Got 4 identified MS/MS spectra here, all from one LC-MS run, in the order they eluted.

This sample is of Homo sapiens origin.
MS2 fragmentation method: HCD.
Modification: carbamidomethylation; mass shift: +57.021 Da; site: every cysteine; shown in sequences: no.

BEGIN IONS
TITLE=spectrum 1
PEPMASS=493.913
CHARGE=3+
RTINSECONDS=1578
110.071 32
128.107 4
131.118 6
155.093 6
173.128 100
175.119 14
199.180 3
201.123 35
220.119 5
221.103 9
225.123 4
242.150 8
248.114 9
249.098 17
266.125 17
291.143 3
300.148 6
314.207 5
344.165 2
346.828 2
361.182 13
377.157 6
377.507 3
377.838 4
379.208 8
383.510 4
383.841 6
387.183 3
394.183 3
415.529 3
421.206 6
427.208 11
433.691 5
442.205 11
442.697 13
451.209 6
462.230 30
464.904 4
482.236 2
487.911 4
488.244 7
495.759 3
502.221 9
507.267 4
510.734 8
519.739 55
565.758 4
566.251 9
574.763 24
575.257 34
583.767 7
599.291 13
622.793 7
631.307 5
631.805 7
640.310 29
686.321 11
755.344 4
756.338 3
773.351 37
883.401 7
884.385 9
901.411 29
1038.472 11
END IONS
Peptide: SLLQHQSSHTGER [0.99]
Cleavages seen: 11 of 12
Protein's organism: Homo sapiens
Neutral mass: 1478.717 Da
Assignments:
175.119 → y1
361.182 → y3
462.230 → y4
599.291 → y5
300.148 → y5^2+
686.321 → y6
773.351 → y7
387.183 → y7^2+
901.411 → y8
451.209 → y8^2+
1038.472 → y9
519.739 → y9^2+
583.767 → y10^2+
640.310 → y11^2+
427.208 → y11^3+
464.904 → y12^3+
201.123 → b2
314.207 → b3
291.143 → y5-H2O^2+
755.344 → y7-H2O
883.401 → y8-H2O
884.385 → y8-NH3
442.205 → y8-H2O^2+
442.697 → y8-NH3^2+
510.734 → y9-H2O^2+
574.763 → y10-H2O^2+
575.257 → y10-NH3^2+
631.307 → y11-H2O^2+
173.128 → a2
487.911 → parent-H2O^3+
242.150 → internal LQ
266.125 → internal QH
379.208 → internal LQH
394.183 → internal QHQ
507.267 → internal LQHQ
110.071 → H immonium
631.805 → y11-H2O^2+ iso1

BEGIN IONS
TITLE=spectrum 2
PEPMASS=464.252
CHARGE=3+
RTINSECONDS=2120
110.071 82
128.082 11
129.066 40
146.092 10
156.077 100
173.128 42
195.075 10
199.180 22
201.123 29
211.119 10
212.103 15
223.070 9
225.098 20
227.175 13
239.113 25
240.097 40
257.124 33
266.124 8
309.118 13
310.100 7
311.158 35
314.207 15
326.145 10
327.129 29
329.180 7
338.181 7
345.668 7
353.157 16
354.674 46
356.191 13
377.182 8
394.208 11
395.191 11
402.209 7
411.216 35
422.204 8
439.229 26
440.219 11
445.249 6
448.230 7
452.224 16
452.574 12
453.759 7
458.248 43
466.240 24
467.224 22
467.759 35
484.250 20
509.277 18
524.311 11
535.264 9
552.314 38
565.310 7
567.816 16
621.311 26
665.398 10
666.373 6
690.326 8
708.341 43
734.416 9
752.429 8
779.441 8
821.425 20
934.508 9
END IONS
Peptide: QQSLLLSHQVTH [0.99]
Cleavages seen: 9 of 11
Protein's organism: Homo sapiens
Neutral mass: 1389.734 Da
Assignments:
156.077 → y1
129.066 → y2^2+
356.191 → y3
484.250 → y4
621.311 → y5
311.158 → y5^2+
708.341 → y6
354.674 → y6^2+
821.425 → y7
411.216 → y7^2+
934.508 → y8
467.759 → y8^2+
257.124 → b2
567.816 → b10^2+
338.181 → y3-H2O
466.240 → y4-H2O
467.224 → y4-NH3
690.326 → y6-H2O
345.668 → y6-H2O^2+
402.209 → y7-H2O^2+
239.113 → b2-H2O
240.097 → b2-NH3
326.145 → b3-H2O
327.129 → b3-NH3
439.229 → b4-H2O
552.314 → b5-H2O
665.398 → b6-H2O
752.429 → b7-H2O
445.249 → b8-H2O^2+
509.277 → b9-H2O^2+
458.248 → parent-H2O^3+
173.128 → internal SL-CO
199.180 → internal LL-CO
201.123 → internal SL
225.098 → internal SH
227.175 → internal LL
266.124 → internal HQ
314.207 → internal SLL
329.180 → internal QSL
353.157 → internal SHQ
452.224 → internal SHQV
110.071 → H immonium

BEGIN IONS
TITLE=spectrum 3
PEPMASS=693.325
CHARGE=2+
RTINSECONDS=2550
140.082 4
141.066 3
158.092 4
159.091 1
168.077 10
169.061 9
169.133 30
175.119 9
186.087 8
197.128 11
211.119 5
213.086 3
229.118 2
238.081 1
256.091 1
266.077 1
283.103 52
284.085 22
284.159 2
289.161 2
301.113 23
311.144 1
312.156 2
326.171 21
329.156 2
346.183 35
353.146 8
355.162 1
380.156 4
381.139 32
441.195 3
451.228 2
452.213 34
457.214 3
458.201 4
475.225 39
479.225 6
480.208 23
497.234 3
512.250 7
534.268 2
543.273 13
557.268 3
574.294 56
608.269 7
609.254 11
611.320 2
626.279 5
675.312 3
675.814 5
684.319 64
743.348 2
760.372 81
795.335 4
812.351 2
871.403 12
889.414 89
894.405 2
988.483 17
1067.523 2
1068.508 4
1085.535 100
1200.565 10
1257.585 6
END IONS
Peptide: QGDPVEWVEGNR [0.99]
Cleavages seen: 11 of 11
Protein's organism: Homo sapiens
Neutral mass: 1384.635 Da
Assignments:
175.119 → y1
289.161 → y2
346.183 → y3
475.225 → y4
574.294 → y5
760.372 → y6
889.414 → y7
988.483 → y8
1085.535 → y9
543.273 → y9^2+
1200.565 → y10
1257.585 → y11
186.087 → b2
301.113 → b3
497.234 → b5
626.279 → b6
812.351 → b7
329.156 → y3-NH3
457.214 → y4-H2O
458.201 → y4-NH3
557.268 → y5-NH3
743.348 → y6-NH3
871.403 → y7-H2O
1067.523 → y9-H2O
1068.508 → y9-NH3
534.268 → y9-H2O^2+
168.077 → b2-H2O
169.061 → b2-NH3
283.103 → b3-H2O
284.085 → b3-NH3
380.156 → b4-H2O
381.139 → b4-NH3
479.225 → b5-H2O
480.208 → b5-NH3
608.269 → b6-H2O
609.254 → b6-NH3
795.335 → b7-NH3
894.405 → b8-NH3
158.092 → a2
684.319 → parent-H2O^2+
169.133 → internal PV-CO
197.128 → internal PV
213.086 → internal DP
229.118 → internal VE
312.156 → internal DPV
326.171 → internal PVE
441.195 → internal DPVE
512.250 → internal PVEW
611.320 → internal PVEWV
159.091 → W immonium

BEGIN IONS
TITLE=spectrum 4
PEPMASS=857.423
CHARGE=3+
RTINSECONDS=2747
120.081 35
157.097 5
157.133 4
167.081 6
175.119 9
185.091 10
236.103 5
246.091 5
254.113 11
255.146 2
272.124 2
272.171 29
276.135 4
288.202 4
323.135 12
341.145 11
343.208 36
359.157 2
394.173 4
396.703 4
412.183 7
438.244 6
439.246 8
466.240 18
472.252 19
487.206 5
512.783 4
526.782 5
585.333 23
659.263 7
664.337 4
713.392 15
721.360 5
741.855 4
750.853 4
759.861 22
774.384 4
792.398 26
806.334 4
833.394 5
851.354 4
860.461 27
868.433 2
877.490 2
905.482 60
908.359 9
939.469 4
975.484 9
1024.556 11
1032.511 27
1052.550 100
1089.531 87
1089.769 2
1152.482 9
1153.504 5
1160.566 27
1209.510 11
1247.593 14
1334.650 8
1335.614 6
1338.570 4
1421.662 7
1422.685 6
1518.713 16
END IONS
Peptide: ALSGHPTQIFPSSSAGGDFQLEAPR [0.99]
Cleavages seen: 18 of 24
Protein's organism: Homo sapiens
Neutral mass: 2569.247 Da
Assignments:
175.119 → y1
272.171 → y2
343.208 → y3
472.252 → y4
585.333 → y5
713.392 → y6
860.461 → y7
975.484 → y8
1032.511 → y9
1089.531 → y10
1160.566 → y11
1247.593 → y12
1421.662 → y14
1518.713 → y15
759.861 → y15^2+
833.394 → y16^2+
466.240 → b5
664.337 → b7
792.398 → b8
396.703 → b8^2+
905.482 → b9
1052.550 → b10
526.782 → b10^2+
255.146 → y2-NH3
750.853 → y15-H2O^2+
774.384 → b8-H2O
157.133 → a2
438.244 → a5
877.490 → a9
1024.556 → a10
157.097 → internal PS-CO
167.081 → internal PS-H2O
185.091 → internal PS
254.113 → internal PSS-H2O
272.124 → internal PSS
276.135 → internal FQ
359.157 → internal PSSS
120.081 → F immonium